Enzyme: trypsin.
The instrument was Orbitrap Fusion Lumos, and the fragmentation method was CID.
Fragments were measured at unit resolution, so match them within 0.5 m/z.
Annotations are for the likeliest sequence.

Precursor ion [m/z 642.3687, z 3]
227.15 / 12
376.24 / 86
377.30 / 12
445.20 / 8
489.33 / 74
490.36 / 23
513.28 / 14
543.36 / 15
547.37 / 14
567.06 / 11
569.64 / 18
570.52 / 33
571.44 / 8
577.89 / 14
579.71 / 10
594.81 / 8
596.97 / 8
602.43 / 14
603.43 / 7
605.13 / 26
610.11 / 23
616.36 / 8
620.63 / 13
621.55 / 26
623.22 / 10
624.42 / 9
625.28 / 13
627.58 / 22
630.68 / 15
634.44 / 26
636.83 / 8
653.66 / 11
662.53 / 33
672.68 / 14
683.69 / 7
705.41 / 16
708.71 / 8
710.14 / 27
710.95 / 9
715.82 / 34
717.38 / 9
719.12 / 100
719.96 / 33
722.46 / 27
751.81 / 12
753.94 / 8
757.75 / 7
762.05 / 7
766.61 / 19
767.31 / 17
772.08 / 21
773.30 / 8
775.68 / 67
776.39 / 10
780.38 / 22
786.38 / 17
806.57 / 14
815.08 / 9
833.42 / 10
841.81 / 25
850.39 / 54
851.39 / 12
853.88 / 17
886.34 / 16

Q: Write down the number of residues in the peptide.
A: 15 residues long.

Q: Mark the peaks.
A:
b2 227.15
y1 376.24
y1 M+1 377.30
y2 489.33
y2 M+1 490.36
b10++ 547.37
y8++ 570.52
y3 602.43
y3 M+1 603.43
y9++ 627.58
b12++ 662.53
y10++ 705.41
y4 717.38
b13++ 719.12
b14++ 775.68
b7 786.38
y12++ 806.57
y13++ 850.39

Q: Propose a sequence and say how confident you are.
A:
- LLSSDRNPPIDDLIK[TMT6plex] - 0.99